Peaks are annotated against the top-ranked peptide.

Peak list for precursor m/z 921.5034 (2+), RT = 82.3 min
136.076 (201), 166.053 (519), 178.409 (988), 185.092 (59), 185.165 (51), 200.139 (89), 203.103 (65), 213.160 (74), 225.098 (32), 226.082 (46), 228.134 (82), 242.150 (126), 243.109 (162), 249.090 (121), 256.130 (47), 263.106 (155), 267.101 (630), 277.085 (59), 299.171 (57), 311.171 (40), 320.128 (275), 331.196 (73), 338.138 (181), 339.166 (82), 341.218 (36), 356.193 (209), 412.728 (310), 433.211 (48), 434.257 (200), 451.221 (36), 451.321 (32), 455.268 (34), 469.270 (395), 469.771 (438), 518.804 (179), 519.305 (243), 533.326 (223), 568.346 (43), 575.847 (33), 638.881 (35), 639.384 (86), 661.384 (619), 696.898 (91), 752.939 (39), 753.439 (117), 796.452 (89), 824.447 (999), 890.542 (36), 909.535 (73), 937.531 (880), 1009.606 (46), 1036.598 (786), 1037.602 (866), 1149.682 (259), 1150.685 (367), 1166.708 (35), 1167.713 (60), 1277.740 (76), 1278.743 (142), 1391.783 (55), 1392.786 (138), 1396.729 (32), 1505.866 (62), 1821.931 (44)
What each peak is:
y1 +M[Oxidation]	166.053
y2 +T	267.101
y3 +A	338.138
y4 +I	451.221
b1 +[TMTpro]-E	434.257
b2 +V	533.326
b3 +Q	661.384
b4 +Y	824.447
b5 +I	937.531
b6 +V	1036.598
b7 +L	1149.682
b8 +Q	1277.740
b9 +N	1391.783
y2-CH4SO	203.103
y2-H2O	249.090
y3-H2O	320.128
y4-H2O	433.211
a4	796.452
a5	909.535
internal IV-CO	185.165
internal VQ-CO	200.139
internal IV	213.160
internal VQ	228.134
internal LQ	242.150
internal QN	243.109
internal NIA	299.171
internal VLQ	341.218
internal LQN	356.193
immonium Y	136.076
b6 13C	1037.602
b7 13C	1150.685
Candidates, best first:
* [TMTpro]-EVQYIVLQNIATM[Oxidation]: 99%
Modified residues: a TMTpro tag on the N-terminus and oxidation on M13 | Molecular formula: C76[13C]7H137N17[15N]2O25S | Share of listed intensity explained: 67% | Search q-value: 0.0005 | Neutral mass: 1840.992 Da | Peptide ends: one end was not made by the enzyme

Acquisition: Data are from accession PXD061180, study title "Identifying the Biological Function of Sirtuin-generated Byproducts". The sample is from Homo sapiens. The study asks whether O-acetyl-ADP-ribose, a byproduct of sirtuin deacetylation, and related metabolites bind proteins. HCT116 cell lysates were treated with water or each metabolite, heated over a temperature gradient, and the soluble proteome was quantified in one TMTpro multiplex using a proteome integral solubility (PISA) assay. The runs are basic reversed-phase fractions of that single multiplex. The sample: strain: HCT116; material: cell lysate; extract: soluble fraction after 48-58 °C heat gradient; multiplexed treatments: water control, O-acetyl-ADP-ribose, ADP-ribose, nicotinamide, NAD, AMP (1 mM each). Enzyme used for proteolysis: trypsin. Recorded with HCD fragmentation (instrument: Orbitrap Fusion Lumos).